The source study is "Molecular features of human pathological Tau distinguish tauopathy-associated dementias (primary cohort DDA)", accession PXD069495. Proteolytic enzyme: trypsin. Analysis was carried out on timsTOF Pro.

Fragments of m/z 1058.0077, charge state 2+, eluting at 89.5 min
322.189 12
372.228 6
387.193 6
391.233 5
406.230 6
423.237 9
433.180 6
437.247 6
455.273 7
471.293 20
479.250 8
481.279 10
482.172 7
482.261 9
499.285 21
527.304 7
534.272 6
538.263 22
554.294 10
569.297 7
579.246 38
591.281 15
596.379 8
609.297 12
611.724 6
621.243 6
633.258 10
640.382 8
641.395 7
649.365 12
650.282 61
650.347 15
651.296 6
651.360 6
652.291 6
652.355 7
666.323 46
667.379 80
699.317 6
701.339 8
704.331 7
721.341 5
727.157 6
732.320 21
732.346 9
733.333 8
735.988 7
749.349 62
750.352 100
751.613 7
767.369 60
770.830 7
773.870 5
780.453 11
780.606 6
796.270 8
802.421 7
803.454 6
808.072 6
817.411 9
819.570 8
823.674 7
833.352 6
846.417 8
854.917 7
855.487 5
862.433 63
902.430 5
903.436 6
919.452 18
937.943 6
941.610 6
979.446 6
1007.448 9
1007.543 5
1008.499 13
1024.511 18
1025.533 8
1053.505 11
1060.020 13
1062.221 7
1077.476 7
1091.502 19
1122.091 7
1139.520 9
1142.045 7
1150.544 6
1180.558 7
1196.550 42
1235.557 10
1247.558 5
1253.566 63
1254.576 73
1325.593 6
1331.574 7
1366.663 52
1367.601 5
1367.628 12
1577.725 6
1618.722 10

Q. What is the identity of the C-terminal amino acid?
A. R, arginine.

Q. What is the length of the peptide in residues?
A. Its length is 21 residues.

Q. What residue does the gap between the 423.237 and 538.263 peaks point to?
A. A difference of 115.026 is observed; it matches aspartate (D), residue mass 115.027.

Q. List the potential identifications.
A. GITNLC(+47.98)VIGGDGSLTGADTFR (90%)

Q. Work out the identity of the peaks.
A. 750.35 -> y7-NH3 | 1254.58 -> y13 isotope | 862.43 -> b8 | 1253.57 -> y13 | 749.35 -> b7 | 650.28 -> b6 | 767.37 -> y7 | 1366.66 -> y14 | 666.32 -> y6 | 1196.55 -> y12 | 538.26 -> y4 | 732.32 -> b7-NH3 | 499.29 -> b5 | 471.29 -> a5 | 1091.50 -> b11 | 1024.51 -> y10 | 919.45 -> b9 | 591.28 -> y5-H2O | 609.30 -> y5 | 322.19 -> y2 | 633.26 -> b6-NH3 | 481.28 -> b5-H2O | 1235.56 -> b13 | 1139.52 -> y11 | 423.24 -> y3 | 482.26 -> b5-NH3 | 1577.73 -> b17 | 902.43 -> b9-NH3

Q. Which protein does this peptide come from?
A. ATP-dependent 6-phosphofructokinase, muscle type (PFKM, P08237), residues 109 to 129.

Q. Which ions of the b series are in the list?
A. b5, b6, b7, b8, b9, b11, b13 and b17.